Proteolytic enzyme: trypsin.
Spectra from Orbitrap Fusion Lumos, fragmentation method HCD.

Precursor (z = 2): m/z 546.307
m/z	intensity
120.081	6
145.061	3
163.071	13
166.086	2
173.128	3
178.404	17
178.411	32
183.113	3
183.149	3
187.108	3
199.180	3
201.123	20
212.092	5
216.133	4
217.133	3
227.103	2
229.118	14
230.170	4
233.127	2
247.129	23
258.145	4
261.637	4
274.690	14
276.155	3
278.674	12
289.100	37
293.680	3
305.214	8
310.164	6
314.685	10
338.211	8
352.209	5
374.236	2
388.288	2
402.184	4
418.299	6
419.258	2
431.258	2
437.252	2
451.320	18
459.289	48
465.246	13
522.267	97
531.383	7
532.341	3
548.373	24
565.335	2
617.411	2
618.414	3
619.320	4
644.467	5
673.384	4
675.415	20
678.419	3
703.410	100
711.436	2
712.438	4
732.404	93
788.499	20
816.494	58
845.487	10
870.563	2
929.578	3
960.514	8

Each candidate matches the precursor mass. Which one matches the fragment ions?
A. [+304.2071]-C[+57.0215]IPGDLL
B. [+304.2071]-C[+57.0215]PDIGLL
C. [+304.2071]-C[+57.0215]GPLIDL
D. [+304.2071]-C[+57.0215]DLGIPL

C, i.e. [+304.2071]-C[+57.0215]GPLIDL.

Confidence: almost certain, 99%
Peak labels:
ion	m/z
y2-H2O	229.118
y2	247.129
tag ion	305.214
a1	437.252
b1	465.246
b2	522.267
b3	619.320
b4	732.404
b5	845.487
b6	960.514